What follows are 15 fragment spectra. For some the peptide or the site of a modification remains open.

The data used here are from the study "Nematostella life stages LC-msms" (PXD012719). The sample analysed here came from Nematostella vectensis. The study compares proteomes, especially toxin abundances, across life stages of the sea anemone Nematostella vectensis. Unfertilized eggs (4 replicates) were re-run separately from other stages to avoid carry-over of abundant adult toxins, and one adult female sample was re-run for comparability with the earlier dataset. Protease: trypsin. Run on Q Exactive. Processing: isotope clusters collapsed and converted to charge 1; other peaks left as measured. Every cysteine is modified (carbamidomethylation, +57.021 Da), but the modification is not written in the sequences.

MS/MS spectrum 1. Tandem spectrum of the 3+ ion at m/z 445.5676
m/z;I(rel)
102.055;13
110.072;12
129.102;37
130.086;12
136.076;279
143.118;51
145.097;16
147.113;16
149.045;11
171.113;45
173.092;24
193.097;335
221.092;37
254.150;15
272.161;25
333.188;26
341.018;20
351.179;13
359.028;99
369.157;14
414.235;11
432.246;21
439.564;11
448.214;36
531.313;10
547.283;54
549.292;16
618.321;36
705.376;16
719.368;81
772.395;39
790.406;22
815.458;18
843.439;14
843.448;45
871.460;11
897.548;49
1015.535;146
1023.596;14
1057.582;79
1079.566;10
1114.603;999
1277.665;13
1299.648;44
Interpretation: no confident match

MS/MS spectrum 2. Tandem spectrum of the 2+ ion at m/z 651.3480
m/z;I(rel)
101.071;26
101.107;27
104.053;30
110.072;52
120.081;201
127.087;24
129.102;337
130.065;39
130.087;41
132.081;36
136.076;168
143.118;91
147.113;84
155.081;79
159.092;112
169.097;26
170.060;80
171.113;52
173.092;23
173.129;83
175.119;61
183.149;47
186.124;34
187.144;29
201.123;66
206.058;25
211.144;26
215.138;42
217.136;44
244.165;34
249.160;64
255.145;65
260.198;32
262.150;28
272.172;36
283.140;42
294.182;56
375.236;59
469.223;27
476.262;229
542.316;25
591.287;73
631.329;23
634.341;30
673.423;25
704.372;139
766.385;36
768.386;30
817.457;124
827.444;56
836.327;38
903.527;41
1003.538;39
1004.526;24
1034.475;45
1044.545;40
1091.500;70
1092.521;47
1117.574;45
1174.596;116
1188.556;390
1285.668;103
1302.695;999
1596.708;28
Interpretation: unidentified

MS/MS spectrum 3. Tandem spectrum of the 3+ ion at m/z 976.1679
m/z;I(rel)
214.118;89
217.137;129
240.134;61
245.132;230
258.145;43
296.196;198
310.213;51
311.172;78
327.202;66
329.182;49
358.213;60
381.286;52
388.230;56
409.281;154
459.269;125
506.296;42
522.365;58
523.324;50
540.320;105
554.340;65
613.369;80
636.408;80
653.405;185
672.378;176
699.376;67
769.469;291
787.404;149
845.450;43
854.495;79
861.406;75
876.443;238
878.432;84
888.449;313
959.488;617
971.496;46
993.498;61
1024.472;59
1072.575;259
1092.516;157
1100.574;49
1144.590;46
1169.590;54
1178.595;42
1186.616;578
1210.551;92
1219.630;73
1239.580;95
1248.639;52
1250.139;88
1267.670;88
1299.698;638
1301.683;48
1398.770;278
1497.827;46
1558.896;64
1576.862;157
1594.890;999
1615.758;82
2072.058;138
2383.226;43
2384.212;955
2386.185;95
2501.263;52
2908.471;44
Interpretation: NVIPLPHQVTFEQALFSEPMSCILR (0.60); alternatively none of these (0.40)
Explained peaks: 876.443 y7 | 1092.516 y9 +SE | 1239.580 y10 +F | 214.118 b2 +NV | 327.202 b3 +I

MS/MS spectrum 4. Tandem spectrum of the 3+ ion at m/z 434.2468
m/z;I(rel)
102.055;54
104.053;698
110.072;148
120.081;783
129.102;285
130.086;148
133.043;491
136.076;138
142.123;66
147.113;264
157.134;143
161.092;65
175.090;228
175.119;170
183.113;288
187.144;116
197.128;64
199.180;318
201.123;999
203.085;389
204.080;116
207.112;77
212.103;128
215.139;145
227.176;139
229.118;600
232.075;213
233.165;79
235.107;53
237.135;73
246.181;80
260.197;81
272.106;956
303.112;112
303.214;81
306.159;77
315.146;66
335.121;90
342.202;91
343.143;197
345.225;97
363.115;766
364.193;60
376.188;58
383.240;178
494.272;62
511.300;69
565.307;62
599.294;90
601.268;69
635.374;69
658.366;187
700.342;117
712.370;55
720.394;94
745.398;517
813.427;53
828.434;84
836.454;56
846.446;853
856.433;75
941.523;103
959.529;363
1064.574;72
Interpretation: no peptide assigned

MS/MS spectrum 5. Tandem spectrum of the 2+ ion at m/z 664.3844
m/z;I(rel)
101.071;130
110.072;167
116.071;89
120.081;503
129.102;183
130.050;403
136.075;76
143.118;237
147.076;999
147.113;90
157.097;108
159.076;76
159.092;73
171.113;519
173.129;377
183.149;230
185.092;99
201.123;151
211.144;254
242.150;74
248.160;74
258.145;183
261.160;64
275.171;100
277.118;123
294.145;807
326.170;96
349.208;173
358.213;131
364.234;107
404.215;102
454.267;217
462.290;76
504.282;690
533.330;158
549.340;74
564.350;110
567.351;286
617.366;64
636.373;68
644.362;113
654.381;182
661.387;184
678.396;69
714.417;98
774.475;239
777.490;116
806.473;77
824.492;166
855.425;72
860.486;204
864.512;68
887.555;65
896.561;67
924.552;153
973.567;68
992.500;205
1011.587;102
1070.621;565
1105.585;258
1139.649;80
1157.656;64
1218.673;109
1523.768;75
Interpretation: no peptide assigned

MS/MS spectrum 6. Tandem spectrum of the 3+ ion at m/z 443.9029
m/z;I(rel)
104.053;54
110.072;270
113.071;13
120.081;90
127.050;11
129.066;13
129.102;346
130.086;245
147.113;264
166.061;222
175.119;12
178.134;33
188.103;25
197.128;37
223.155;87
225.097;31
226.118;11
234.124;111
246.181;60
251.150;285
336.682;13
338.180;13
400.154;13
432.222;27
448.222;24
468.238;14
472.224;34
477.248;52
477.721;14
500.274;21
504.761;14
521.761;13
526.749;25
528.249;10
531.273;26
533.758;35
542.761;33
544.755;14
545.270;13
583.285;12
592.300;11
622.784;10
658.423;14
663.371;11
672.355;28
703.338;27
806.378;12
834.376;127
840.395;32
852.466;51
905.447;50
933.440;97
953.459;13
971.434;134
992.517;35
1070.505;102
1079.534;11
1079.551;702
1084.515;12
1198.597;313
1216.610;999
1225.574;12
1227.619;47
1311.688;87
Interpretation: unknown

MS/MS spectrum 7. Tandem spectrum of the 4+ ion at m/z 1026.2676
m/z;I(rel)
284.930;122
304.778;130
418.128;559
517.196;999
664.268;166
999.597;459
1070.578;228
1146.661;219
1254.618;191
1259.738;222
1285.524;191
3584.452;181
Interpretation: [Acetyl]-MDEVFCAGPISPCIVVHGGASSLSESIIFPMLINGVKK (0.60); alternatively none of these (0.40)
Explained peaks: 999.597 y9 | 1146.661 y10 +F | 1259.738 y11 +I | 418.128 b3 +[Acetyl]-MDE | 517.196 b4 +V | 664.268 b5 +F

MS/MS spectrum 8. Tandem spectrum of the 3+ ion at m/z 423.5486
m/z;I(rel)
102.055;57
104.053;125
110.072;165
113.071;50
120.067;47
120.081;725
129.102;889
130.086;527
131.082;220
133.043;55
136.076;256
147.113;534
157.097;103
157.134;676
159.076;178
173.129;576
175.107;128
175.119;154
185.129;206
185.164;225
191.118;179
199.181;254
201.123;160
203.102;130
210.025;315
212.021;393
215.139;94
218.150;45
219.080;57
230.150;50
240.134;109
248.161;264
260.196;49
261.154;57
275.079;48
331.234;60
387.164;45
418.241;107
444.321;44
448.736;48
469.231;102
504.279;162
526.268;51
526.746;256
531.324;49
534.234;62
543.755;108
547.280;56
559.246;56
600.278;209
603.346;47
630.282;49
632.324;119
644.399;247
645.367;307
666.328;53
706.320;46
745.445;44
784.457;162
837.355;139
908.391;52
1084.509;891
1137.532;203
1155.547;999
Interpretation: LASAERDFMTK (0.80); alternatively none of these (0.20)
Explained peaks: 147.113 y1 +K | 248.161 y2 +T | 526.268 y4 +FM | 1084.509 y9 | 1155.547 y10 +A | 185.129 b2 +LA | 129.102 y1-H2O | 130.086 y1-NH3 | 230.150 y2-H2O | 1137.532 y10-H2O | 157.134 a2 | 131.082 int(AS-CO) | 159.076 int(AS) | 102.055 imm. E | 104.053 imm. M | 120.081 imm. F

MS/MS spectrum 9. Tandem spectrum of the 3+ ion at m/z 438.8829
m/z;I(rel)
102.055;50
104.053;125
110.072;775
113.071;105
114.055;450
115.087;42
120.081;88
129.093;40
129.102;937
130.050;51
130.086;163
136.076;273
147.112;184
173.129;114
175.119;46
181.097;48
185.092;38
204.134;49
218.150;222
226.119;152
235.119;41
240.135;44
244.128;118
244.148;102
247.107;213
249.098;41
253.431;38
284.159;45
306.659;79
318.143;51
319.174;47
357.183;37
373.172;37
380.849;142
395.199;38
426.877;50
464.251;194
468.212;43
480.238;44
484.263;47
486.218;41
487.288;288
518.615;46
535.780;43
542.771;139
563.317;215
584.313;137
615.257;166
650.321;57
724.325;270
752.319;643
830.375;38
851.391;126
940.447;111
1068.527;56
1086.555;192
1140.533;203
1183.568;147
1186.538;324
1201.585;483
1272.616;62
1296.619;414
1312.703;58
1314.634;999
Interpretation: not identified

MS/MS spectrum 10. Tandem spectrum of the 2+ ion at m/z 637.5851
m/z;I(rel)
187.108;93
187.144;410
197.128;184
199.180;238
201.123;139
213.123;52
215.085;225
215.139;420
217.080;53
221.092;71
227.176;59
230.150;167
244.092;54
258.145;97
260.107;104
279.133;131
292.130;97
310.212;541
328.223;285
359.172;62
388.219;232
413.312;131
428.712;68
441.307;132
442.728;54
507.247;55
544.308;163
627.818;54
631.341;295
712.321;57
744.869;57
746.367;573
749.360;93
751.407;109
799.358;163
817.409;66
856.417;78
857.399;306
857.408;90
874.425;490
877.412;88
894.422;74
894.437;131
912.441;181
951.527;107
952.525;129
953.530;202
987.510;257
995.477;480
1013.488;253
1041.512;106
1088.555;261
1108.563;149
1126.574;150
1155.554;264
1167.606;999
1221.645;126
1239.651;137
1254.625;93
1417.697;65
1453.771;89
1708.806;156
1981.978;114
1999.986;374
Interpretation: none found

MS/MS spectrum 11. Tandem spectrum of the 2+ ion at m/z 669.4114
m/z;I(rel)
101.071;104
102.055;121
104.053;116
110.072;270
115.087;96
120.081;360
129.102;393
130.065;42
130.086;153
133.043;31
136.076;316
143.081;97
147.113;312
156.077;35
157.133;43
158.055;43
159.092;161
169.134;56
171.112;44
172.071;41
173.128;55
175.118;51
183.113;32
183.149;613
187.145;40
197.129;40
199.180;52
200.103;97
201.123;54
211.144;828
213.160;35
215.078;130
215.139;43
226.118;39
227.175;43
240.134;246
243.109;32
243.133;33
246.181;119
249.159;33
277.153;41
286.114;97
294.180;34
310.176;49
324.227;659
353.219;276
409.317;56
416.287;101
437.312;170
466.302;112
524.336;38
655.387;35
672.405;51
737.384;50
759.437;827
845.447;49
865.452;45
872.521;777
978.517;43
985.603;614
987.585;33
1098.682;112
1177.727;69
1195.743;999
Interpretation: no peptide assigned

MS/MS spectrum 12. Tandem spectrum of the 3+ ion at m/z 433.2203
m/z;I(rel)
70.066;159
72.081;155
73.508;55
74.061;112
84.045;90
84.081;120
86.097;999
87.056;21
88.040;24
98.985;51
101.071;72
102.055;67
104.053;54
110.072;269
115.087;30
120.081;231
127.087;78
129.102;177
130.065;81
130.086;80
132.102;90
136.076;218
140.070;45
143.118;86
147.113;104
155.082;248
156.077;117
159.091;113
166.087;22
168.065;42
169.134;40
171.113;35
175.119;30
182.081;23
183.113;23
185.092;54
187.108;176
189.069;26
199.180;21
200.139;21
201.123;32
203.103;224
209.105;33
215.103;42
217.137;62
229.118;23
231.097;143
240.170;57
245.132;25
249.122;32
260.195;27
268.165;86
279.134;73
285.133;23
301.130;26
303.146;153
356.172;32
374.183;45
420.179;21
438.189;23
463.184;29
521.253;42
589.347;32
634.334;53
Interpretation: YHHWWDIIK (0.35); alternatively none of these (0.65)
Explained peaks: 147.113 y1 +K | 74.061 y1++ | 260.195 y2 +I | 301.130 b2 +YH | 438.189 b3 +H | 463.184 b6++ +WWD | 129.102 y1-H2O | 130.086 y1-NH3 | 420.179 b3-H2O | 84.081 imm. K-NH3 | 86.097 imm. L/I | 88.040 imm. D | 110.072 imm. H | 136.076 imm. Y | 159.091 imm. W

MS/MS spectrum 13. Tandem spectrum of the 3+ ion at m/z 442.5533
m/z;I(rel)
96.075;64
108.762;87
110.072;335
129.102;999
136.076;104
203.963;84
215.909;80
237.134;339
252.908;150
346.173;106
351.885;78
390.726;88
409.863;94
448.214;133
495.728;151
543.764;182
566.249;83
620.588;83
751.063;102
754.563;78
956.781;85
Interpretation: VHVSPDDKSGER (0.90)
Explained peaks: 448.214 y4 | 346.173 y6++ +DK | 495.728 y9++ +SPD | 237.134 b2 +VH | 110.072 imm. H

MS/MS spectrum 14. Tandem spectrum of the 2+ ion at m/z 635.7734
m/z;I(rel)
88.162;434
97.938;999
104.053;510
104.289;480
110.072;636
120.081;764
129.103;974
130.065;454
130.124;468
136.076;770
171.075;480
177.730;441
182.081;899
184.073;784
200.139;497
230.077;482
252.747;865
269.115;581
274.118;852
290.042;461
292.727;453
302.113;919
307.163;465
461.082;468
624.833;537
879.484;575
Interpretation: DWLDNIMNSY (0.60); alternatively none of these (0.40)
Explained peaks: 182.081 y1 +Y | 269.115 y2 +S | 302.113 b2 +DW | 274.118 a2 | 104.053 imm. M | 136.076 imm. Y

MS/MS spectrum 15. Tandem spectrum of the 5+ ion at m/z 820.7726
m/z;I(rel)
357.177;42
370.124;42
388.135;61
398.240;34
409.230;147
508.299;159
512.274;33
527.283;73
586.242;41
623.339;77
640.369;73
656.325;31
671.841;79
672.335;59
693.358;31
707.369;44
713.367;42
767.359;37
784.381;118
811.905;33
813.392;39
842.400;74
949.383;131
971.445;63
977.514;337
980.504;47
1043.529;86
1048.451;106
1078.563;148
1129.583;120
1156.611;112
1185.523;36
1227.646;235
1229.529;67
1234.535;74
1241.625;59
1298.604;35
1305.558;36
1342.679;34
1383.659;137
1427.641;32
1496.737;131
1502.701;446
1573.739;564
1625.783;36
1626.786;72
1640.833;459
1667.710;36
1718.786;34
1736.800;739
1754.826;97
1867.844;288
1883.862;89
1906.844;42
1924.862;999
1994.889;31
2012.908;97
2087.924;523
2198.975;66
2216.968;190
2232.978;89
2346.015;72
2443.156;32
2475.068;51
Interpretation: VVDDLNQPVKCDIEEEEYGMYACTYTPEKDVPHR (0.99)
Explained peaks: 409.230 y3 +PHR | 508.299 y4 +V | 977.514 y8 | 1078.563 y9 +T | 1241.625 y10 +Y | 1342.679 y11 +T | 671.841 y11++ | 1502.701 y12 +C | 1573.739 y13 +A | 1736.800 y14 +Y | 1867.844 y15 +M | 1924.862 y16 +G | 2087.924 y17 +Y | 2216.968 y18 +E | 2346.015 y19 +E | 2475.068 y20 +E | 656.325 b6 | 784.381 b7 +Q | 980.504 b9 +PV | 1383.659 b12 +KCD | 1496.737 b13 +I | 1625.783 b14 +E | 813.392 b14++ | 1754.826 b15 +E | 1883.862 b16 +E | 2012.908 b17 +E | 2232.978 b19 +YG | 1718.786 y14-H2O | 1906.844 y16-H2O | 2198.975 y18-H2O | 1229.529 y20-NH3++ | 767.359 b7-NH3 | 1994.889 b17-H2O | 370.124 int(EEE-H2O) | 388.135 int(EEE) | 713.367 int(PVKCDI)